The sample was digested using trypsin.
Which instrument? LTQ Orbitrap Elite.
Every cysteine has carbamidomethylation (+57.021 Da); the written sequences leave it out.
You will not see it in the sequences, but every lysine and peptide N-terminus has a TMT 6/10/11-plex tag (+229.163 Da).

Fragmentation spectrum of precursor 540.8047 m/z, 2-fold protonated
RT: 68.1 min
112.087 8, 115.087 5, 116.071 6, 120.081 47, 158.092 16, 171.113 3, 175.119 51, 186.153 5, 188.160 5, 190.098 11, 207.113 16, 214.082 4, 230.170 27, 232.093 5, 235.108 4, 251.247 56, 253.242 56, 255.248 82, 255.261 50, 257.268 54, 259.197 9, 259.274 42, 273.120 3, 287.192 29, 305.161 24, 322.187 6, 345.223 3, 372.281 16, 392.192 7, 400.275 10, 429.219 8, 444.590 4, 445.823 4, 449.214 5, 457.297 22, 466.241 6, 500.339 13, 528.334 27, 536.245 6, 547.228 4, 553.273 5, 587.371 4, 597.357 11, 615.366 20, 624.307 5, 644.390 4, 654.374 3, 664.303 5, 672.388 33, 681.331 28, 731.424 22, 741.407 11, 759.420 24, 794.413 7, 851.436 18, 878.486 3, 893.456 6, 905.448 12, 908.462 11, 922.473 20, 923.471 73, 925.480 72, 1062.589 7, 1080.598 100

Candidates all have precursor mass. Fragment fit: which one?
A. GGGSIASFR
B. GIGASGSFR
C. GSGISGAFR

The answer is GIGASGSFR, option B. Matches (b and y ions) = 6 for A, 14 for B and 5 for C.

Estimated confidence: 99%
Peak labels: 1080.598 is precursor+; 175.119 is y1+; 120.081 is F immonium; 672.388 is b6+; 287.192 is b1+; 681.331 is y7+; 230.170 is cleaved tag; 528.334 is b4+; 305.161 is y2-NH3+; 759.420 is b7+; 731.424 is a7+; 457.297 is b3+; 615.366 is b5+; 372.281 is a2+; 158.092 is y1-NH3+; 500.339 is a4+; 597.357 is b5-H2O+; 741.407 is b7-H2O+; 400.275 is b2+; 259.197 is a1+; 112.087 is R-NH3 immonium; 794.413 is y8+; 392.192 is y3-NH3+; 466.241 is y4+; 322.187 is y2+; 536.245 is y5-NH3+; 664.303 is y7-NH3+; 624.307 is y6+; 553.273 is y5+; 449.214 is y4-NH3+; 232.093 is internal SGS; 587.371 is a5+; 214.082 is internal SGS-H2O; 644.390 is a6+; 273.120 is internal GASG; 654.374 is b6-H2O+